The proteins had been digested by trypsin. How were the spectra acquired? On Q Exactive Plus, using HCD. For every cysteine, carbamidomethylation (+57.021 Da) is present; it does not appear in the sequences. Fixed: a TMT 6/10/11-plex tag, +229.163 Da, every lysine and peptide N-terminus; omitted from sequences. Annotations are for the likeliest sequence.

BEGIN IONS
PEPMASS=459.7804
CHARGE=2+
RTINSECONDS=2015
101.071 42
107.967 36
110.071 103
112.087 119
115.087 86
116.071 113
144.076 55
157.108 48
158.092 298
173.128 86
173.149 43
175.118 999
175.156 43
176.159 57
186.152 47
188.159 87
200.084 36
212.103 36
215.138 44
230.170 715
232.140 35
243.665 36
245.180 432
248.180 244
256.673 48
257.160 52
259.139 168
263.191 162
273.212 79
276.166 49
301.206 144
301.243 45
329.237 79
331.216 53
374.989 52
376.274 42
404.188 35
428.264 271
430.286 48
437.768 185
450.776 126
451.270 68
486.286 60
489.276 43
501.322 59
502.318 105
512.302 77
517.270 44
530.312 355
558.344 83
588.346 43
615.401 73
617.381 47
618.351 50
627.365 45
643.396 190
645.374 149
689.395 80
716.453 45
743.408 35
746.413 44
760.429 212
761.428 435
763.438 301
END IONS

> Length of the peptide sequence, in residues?
A total of 7 residues.

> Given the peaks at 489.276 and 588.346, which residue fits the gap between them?
Observed difference: 99.070. Matching residue: valine (V). Residue mass: 99.068.

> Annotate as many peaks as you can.
175.118,y1 +R
489.276,y5
588.346,y6 +V
331.216,b1 +T
430.286,b2 +V
501.322,b3 +A
558.344,b4 +G
645.374,b5 +S
157.108,y1-18
158.092,y1-17
257.160,y2-17
627.365,b5-18
617.381,a5
450.776,prec-18^2+
451.270,prec-17^2+
112.087,imm(R-17)
230.170,whole tag

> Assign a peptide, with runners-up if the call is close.
TVAGSVR
Confidence in the match: 98%
Other candidates: none close

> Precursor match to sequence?
Against the calculated m/z of 459.7821, the error is -3.8 ppm.

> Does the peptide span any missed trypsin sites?
There are none.

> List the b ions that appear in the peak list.
b1, b2, b3, b4 and b5.

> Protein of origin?
F-box only protein 42 (Fbxo42, Q6PDJ6), residues 522 to 528.